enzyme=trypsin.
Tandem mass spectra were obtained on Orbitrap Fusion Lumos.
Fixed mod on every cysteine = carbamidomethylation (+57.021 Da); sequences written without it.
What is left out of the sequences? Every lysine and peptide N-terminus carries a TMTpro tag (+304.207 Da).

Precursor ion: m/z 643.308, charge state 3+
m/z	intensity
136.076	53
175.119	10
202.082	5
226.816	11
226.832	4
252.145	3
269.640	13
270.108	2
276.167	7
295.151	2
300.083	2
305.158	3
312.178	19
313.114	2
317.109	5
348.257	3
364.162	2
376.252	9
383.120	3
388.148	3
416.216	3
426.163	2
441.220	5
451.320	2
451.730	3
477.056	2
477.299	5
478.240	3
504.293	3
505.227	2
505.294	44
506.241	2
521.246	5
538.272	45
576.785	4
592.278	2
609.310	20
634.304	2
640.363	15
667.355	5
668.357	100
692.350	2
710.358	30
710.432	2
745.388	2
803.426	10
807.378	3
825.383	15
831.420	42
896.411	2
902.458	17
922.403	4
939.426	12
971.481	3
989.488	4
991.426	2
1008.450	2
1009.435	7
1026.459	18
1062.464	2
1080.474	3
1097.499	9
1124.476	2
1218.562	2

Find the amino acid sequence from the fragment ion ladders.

The precursor at m/z 643.308 with charge 3+ has a neutral mass of 1926.902 Da.

Beginning at water plus a proton (19.018), read the y ions from the C-terminus:
y1 175.119: +156.101 = R
y2 312.178: +137.059 = H
y3 441.220: +129.042 = E
y4 538.272: +97.052 = P
y5 609.310: +71.038 = A
y6 710.358: +101.048 = T
y7 825.383: +115.025 = D
y8 939.426: +114.043 = N
y9 1026.459: +87.033 = S
y10 1097.499: +71.040 = A
Whole peptide (MH+) minus the last y ion: 830.41 = a gap, left open

From the N-terminus, the b series, with one proton (1.007) as its origin:
b1 376.252: +375.245 = A with the terminal +304.21
b2 505.294: +129.042 = E
b3 668.357: +163.063 = Y
b4 831.420: +163.063 = Y
b5 902.458: +71.038 = A
b6 989.488: +87.030 = S
b8 1218.562: +229.074 = a gap that may be D + N (this step gives no order)

With a calculated mass of 1926.903 Da, AEYYASNDTAPEHR is the matched peptide.

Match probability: 99%
Explained peaks:
175.119  y1
312.178  y2
441.220  y3
538.272  y4
269.640  y4++
609.310  y5
305.158  y5++
710.358  y6
825.383  y7
939.426  y8
1026.459  y9
1097.499  y10
376.252  b1
505.294  b2
668.357  b3
831.420  b4
902.458  b5
989.488  b6
1218.562  b8
295.151  y2-NH3
521.246  y4-NH3
592.278  y5-NH3
692.350  y6-H2O
807.378  y7-H2O
922.403  y8-NH3
1008.450  y9-H2O
1009.435  y9-NH3
1080.474  y10-NH3
971.481  b6-H2O
348.257  a1
477.299  a2
640.363  a3
803.426  a4
202.082  internal SN
317.109  internal SND
364.162  internal PEH
388.148  internal ASND
136.076  imm Y